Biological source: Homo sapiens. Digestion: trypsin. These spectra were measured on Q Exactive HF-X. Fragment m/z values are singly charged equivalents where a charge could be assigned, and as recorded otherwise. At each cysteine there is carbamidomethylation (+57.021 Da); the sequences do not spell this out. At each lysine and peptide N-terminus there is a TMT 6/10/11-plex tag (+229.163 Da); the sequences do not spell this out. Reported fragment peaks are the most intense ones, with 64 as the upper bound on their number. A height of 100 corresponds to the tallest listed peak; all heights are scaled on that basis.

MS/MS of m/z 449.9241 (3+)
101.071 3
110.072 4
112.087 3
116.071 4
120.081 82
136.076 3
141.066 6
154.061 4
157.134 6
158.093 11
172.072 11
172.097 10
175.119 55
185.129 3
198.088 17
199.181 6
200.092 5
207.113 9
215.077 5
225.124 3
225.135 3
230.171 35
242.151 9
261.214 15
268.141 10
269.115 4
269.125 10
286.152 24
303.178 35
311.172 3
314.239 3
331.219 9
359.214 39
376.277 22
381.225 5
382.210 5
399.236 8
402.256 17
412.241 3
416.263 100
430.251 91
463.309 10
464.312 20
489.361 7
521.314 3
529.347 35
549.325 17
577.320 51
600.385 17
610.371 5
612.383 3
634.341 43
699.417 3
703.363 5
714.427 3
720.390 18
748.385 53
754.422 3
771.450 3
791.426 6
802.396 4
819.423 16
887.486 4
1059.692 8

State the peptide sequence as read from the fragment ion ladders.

The precursor has m/z 449.9241 and charge 3+, which gives a neutral mass of 1346.750 Da.

Stepping through the y ions from the C-terminus, beginning from water plus a proton (19.018):
y1 175.119: +156.101 = R
y2 303.178: +128.059 = Q
y3 416.263: +113.085 = L/I
y4 529.347: +113.084 = L/I
y5 600.385: +71.038 = A
y6 714.427: +114.042 = N
y7 771.450: +57.023 = G
Last y -> MH+ (whole peptide): 576.31 = a gap (residues unknown)

We read the b series from the N-terminus, starting from a proton (1.007):
b1 359.214: +358.207 = E with the terminal +229.16
b2 430.251: +71.037 = A
b3 577.320: +147.069 = F
b4 634.341: +57.021 = G
b5 748.385: +114.044 = N
b6 819.423: +71.038 = A

Spectrum assigned to EAFGNALLQR (calc. 1346.751 Da). The masses do not tell L from I, so that choice is not read from the ladders.

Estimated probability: 99%
Matched peaks: 101.071 is imm(Q); 112.087 is imm(R-NH3); 120.081 is imm(F); 157.134 is int. AL-CO; 158.093 is y1-NH3; 172.072 is int. GN; 175.119 is y1; 185.129 is int. AL; 230.171 is whole tag; 242.151 is int. LQ; 286.152 is y2-NH3; 303.178 is y2; 331.219 is a1; 359.214 is b1; 399.236 is y3-NH3; 402.256 is a2; 412.241 is b2-H2O; 416.263 is y3; 430.251 is b2; 529.347 is y4; 549.325 is a3; 577.320 is b3; 600.385 is y5; 634.341 is b4; 714.427 is y6; 720.390 is a5; 748.385 is b5; 754.422 is y7-NH3; 771.450 is y7; 791.426 is a6; 802.396 is b6-NH3; 819.423 is b6